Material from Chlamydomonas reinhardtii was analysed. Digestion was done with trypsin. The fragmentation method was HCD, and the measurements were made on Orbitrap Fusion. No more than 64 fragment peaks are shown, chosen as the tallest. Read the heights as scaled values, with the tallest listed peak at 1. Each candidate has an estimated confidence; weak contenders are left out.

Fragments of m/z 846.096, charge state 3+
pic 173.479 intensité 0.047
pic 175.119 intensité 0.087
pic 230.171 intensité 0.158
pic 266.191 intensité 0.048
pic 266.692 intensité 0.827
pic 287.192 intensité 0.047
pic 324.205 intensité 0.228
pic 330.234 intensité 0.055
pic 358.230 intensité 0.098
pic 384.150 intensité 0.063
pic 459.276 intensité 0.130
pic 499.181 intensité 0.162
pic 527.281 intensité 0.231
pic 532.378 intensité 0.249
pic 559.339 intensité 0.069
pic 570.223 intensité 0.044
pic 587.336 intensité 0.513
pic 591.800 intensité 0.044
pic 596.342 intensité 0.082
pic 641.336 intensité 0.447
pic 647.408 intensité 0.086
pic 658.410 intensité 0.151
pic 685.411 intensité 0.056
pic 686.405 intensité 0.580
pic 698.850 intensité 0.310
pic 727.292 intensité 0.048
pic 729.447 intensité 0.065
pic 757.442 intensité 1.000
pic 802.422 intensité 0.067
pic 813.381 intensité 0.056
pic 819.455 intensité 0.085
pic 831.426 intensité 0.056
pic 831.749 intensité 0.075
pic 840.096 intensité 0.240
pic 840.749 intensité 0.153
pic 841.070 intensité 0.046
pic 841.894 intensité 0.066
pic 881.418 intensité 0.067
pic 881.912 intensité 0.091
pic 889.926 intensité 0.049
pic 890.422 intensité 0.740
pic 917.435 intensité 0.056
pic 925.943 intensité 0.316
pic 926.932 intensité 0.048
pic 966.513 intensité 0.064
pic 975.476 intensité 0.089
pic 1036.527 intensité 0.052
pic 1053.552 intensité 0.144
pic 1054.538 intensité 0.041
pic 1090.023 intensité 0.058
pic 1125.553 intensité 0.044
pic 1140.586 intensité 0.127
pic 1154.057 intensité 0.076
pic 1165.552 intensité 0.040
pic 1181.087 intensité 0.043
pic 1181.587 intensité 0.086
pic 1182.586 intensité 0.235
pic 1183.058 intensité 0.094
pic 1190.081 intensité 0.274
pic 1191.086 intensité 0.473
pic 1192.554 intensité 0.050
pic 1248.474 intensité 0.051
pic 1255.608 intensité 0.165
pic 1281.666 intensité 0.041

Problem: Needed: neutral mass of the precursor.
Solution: A neutral mass of 2535.266 Da follows from (m/z − 1.00728) × 3.

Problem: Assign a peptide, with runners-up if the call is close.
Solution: [TMT6plex]-GATQVAPGGGDDVESFGDDK[TMT6plex]R (0.99)

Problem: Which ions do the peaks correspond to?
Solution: y1 175.119, y2 532.378, y2 2+ 266.692, y3 647.408, y3 2+ 324.205, y5 819.455, y6 966.513, y7 1053.552, y7 2+ 527.281, y8 1182.586, y8 2+ 591.800, y9 1281.666, y9 2+ 641.336, y10 2+ 698.850, y13 2+ 813.381, y14 2+ 841.894, y15 2+ 890.422, y16 2+ 925.943, y17 2+ 975.476, y19 2+ 1090.023, y20 2+ 1125.553, b1 287.192, b2 358.230, b3 459.276, b4 587.336, b5 686.405, b6 757.442, b11 1140.586, b12 1255.608, b20 2+ 1181.587, y5-NH3 802.422, y7-NH3 1036.527, y15-H2O 2+ 881.418, y15-NH3 2+ 881.912, y16-NH3 2+ 917.435, a2 330.234, a4 559.339, a5 658.410, a6 729.447, precursor-H2O 3+ 840.096, PGGGD internal 384.150, PGGGDD internal 499.181, intact tag 230.171